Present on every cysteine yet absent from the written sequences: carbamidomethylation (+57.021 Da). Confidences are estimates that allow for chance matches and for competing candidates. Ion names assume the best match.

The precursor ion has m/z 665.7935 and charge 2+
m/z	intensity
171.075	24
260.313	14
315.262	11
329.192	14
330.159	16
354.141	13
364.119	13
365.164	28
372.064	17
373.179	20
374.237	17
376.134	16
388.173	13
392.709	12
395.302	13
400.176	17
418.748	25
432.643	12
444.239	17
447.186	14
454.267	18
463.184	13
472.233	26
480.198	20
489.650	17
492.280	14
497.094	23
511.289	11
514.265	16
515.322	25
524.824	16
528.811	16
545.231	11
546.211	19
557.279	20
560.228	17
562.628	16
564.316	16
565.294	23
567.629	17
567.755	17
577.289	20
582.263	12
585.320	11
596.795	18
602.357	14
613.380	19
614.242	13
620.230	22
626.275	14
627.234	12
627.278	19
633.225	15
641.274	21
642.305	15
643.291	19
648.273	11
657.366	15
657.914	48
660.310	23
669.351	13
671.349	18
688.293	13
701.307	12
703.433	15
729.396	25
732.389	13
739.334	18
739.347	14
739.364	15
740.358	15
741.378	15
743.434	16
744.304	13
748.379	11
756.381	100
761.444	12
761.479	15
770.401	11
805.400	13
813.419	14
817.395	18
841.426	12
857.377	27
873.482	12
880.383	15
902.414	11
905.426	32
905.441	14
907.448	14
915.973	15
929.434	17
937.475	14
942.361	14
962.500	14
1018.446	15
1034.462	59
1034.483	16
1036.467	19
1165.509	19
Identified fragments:
- 756.381: b7
- 472.233: b4
- 1165.509: b10
- 643.291: b6
- 444.239: a4
- 1034.483: b9
- 739.364: b7-17
- 626.275: b6-17
- 688.293: y5
- 902.414: b8-17
ID: DKEVGNLYDMF - 85%
Share of listed intensity explained: 14%; Bond coverage: 5 of 10; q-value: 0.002; Precursor neutral mass: 1329.572 Da; Cleavage: one end was not made by the enzyme; Order taken from the database: D1-V4, G5-N6, Y8-D9

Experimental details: Recorded for this sample: organism: Macaca fascicularis; material: sperm. Proteolytic enzyme: trypsin. Instrument | timsTOF Pro.